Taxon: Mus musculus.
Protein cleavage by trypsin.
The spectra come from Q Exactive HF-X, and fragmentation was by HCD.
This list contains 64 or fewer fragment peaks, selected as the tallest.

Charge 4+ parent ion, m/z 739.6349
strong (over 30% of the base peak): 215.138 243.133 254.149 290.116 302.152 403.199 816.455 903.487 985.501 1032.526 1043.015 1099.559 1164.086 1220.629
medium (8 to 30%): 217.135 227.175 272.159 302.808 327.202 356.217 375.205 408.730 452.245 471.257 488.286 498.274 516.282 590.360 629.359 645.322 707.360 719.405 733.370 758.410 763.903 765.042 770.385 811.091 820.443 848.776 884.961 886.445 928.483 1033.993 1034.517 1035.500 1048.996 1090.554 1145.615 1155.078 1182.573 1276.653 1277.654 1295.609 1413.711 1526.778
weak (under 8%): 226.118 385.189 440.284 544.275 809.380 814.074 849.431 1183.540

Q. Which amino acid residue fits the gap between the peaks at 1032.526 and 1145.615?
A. They sit 113.089 apart, and that matches leucine or isoleucine (L/I) (residue mass 113.084).

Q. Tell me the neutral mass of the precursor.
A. It is 2954.510 Da, since (m/z − 1.00728) × 4 gives that value.

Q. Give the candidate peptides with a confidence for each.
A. ITGMLLEIDNSELLHMLESPESLRSK
P(correct): 99%

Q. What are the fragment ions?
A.
y_18++	1043.015
y_19++	1099.559
y_20++	1164.086
b_2	215.138
y_7	816.455
b_4	403.199
y_8	903.487
int. TGM	290.116
y_21++	1220.629
y_17++	985.501
int. LE	243.133
b_3-H2O	254.149
int. GML	302.152
y_9	1032.526
y_7++	408.730
b_5	516.282
y_11 13C	1277.654
b_3	272.159
y_16++	928.483
y_10	1145.615
y_11	1276.653
y_12++	707.360
y_5	590.360
y_12	1413.711
int. LL	227.175
y_8++	452.245
y_20-H2O++	1155.078
a_4	375.205
y_14++	820.443
int. LLE	356.217
y_13++	763.903
y_15++	884.961
y_6	719.405
a_5	488.286
b_5-H2O	498.274
y_19+++	733.370
b_7	758.410
y_19-H2O++	1090.554
b_6	629.359
y_13	1526.778
b_4-H2O	385.189
y_21+++	814.074

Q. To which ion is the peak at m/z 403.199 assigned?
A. That's b_4 at m/z 403.199, in other words the first 4 residues (ITGM), charge 1+.

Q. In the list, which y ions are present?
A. y5, y6, y7, y8, y9, y10, y11, y12, y13, y14, y15, y16, y17, y18, y19, y20 and y21.